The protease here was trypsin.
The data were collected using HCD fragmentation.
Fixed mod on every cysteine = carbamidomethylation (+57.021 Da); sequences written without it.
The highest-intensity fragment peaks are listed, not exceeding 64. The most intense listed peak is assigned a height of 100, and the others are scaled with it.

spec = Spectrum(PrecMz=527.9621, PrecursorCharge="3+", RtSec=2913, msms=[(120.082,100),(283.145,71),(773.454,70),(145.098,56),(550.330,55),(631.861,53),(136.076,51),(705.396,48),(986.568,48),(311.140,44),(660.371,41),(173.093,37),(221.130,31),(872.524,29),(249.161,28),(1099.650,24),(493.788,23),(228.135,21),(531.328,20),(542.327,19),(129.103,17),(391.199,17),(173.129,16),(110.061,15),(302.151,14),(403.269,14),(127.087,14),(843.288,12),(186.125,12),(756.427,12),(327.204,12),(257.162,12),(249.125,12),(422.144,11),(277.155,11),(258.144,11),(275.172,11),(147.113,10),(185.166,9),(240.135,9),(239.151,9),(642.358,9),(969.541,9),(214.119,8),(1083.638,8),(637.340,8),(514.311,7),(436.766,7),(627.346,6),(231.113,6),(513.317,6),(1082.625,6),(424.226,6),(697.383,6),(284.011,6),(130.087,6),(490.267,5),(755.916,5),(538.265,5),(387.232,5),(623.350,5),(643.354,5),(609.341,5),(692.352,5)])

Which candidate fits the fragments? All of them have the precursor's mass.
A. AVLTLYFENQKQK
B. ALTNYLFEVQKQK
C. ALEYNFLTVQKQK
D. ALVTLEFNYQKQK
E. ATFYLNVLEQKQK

Best fit: E
Ion matches (b and y): 5 for A, 5 for B, 5 for C, 5 for D and 17 for E.

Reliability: very high
Peak assignments: 147.113 -> y1+ +K | 275.172 -> y2+ +Q | 403.269 -> y3+ +K | 531.328 -> y4+ +Q | 660.371 -> y5+ +E | 773.454 -> y6+ +L | 387.232 -> y6++ | 872.524 -> y7+ +V | 436.766 -> y7++ | 986.568 -> y8+ +N | 493.788 -> y8++ | 1099.650 -> y9+ +L | 550.330 -> y9++ | 631.861 -> y10++ +Y | 705.396 -> y11++ +F | 755.916 -> y12++ +T | 173.093 -> b2+ +AT | 129.103 -> y1-H2O+ | 130.087 -> y1-NH3+ | 257.162 -> y2-H2O+ | 258.144 -> y2-NH3+ | 513.317 -> y4-H2O+ | 642.358 -> y5-H2O+ | 756.427 -> y6-NH3+ | 969.541 -> y8-NH3+ | 1082.625 -> y9-NH3+ | 623.350 -> y10-NH3++ | 302.151 -> b3-H2O+ | 145.098 -> a2+ | 186.125 -> internal NV-CO | 214.119 -> internal NV | 221.130 -> internal TF-CO | 228.135 -> internal LN | 231.113 -> internal TF-H2O | 249.125 -> internal TF | 249.161 -> internal YL-CO | 277.155 -> internal YL | 283.145 -> internal FY-CO | 311.140 -> internal FY | 327.204 -> internal LNV | 391.199 -> internal YLN | 424.226 -> internal FYL | 490.267 -> internal YLNV | 538.265 -> internal FYLN | 120.082 -> imm F | 136.076 -> imm Y